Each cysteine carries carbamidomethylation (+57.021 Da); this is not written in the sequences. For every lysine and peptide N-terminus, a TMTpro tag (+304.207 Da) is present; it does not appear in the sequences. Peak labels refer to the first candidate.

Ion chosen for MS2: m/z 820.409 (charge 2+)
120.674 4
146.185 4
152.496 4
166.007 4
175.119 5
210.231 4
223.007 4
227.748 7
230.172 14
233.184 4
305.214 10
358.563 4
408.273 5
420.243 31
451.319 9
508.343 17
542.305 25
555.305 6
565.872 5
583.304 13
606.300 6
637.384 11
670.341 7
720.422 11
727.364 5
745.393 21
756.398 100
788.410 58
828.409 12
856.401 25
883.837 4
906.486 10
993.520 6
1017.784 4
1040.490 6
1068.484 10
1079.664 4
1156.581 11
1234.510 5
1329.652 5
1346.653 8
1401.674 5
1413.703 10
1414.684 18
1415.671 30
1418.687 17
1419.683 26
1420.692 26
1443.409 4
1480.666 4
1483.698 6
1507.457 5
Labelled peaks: 451.319 y1 +K; 508.343 y2 +G; 637.384 y3 +E; 420.243 b1 +D; 583.304 b2 +Y; 670.341 b3 +S; 727.364 b4 +G; 856.401 b5 +E; 720.422 y4-CH4SO; 906.486 y6-CH4SO; 993.520 y7-CH4SO; 1040.490 y7-NH3; 1156.581 y8-CH4SO; 1068.484 b7-CH4SO; 555.305 a2; 828.409 a5; 788.410 prec-CH4SO²⁺; 305.214 cleaved tag
Potential peptides:
1. DYSGEM(ox)EGK	confident, 99%
Mods: oxidation on M6; Elemental formula: C57[13C]14H112N12[15N]4O25S; Source protein: Dyslexia-associated protein KIAA0319-like protein (KIAA0319L, Q8IZA0); Measured neutral mass: 1638.803 Da; Order taken from the database: none

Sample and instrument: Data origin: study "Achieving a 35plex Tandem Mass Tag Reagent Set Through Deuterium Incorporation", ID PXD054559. The sample comes from Homo sapiens. Sample details: material: cells. Cleavage enzyme: trypsin. Ion dissociation was performed by HCD.